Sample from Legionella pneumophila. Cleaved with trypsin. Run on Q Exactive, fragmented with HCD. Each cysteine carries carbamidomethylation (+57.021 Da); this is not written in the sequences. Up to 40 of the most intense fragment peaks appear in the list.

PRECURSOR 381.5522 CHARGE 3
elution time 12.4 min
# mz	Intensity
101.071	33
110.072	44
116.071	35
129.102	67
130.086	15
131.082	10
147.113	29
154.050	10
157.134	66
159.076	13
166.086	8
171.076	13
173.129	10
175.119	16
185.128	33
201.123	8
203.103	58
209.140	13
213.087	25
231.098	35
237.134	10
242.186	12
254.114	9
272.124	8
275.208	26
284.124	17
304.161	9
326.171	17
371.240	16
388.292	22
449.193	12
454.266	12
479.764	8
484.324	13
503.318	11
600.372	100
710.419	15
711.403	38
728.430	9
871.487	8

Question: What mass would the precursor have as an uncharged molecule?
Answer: Computed: 1141.635 Da. Method: (m/z − 1.00728) × 3.

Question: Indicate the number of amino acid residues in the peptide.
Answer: It contains 10 residues.

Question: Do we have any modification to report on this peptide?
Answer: Reportable modification: yes; methylation on E4.

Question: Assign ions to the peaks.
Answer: imm(Q) 101.071, y1-H2O 129.102, y1-NH3 130.086, internal AS-CO 131.082, y1 147.113, a2 157.134, internal AS 159.076, b2 185.128, internal SE(me)-CO 203.103, internal PD 213.087, internal SE(me) 231.098, internal IK 242.186, internal E(me)Q-H2O 254.114, internal E(me)Q 272.124, y2 275.208, internal PDI 326.171, y3 388.292, internal PDIK 454.266, y8²⁺ 479.764, y4 503.318, y5 600.372, y6-H2O 710.419, y6-NH3 711.403, y6 728.430, y7 871.487

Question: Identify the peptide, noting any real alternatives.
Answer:
1. LASE(me)QPDIKK, probability 0.90

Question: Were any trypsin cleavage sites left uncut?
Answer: 1 missed: after K9.

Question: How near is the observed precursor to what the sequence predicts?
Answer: Theory gives m/z 381.5520; the error is then +0.4 ppm.

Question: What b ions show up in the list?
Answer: b2.